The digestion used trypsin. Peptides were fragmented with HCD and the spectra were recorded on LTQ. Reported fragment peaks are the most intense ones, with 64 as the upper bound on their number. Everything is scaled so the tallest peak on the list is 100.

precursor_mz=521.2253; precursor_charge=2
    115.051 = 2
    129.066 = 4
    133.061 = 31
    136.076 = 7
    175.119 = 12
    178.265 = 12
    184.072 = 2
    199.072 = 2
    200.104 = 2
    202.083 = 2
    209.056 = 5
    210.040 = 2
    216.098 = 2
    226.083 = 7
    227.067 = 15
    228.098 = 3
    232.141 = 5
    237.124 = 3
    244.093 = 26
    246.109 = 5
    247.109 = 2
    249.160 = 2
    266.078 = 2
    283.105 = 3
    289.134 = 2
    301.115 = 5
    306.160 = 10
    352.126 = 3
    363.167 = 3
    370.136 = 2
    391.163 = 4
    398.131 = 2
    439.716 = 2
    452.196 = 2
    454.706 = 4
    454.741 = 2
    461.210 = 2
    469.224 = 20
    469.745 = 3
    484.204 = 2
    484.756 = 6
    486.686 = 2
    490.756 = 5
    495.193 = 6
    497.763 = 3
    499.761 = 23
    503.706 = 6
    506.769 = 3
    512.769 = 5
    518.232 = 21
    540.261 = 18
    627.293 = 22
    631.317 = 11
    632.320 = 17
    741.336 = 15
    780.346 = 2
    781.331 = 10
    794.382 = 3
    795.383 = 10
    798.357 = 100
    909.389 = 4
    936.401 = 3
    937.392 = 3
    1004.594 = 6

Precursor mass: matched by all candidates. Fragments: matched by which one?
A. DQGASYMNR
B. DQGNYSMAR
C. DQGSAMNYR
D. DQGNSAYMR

D = DQGNSAYMR.

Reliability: confident, 99%
Peaks accounted for:
m/z 175.119: y_1
m/z 306.160: y_2
m/z 469.224: y_3
m/z 540.261: y_4
m/z 627.293: y_5
m/z 741.336: y_6
m/z 798.357: y_7
m/z 244.093: b_2
m/z 301.115: b_3
m/z 289.134: y_2-NH3
m/z 452.196: y_3-NH3
m/z 780.346: y_7-H2O
m/z 781.331: y_7-NH3
m/z 909.389: y_8-NH3
m/z 454.706: y_8-H2O²⁺
m/z 226.083: b_2-H2O
m/z 227.067: b_2-NH3
m/z 283.105: b_3-H2O
m/z 398.131: b_4-NH3
m/z 216.098: a_2
m/z 184.072: internal NS-H2O
m/z 202.083: internal NS
m/z 136.076: imm. Y
Likely co-fragmented peptide: SGTYIGNDGR/2 at m/z 520.24, with y_2 232.141, b_3 246.109, y_4 461.210, y_5 518.232, y_6 631.317, y_7 794.382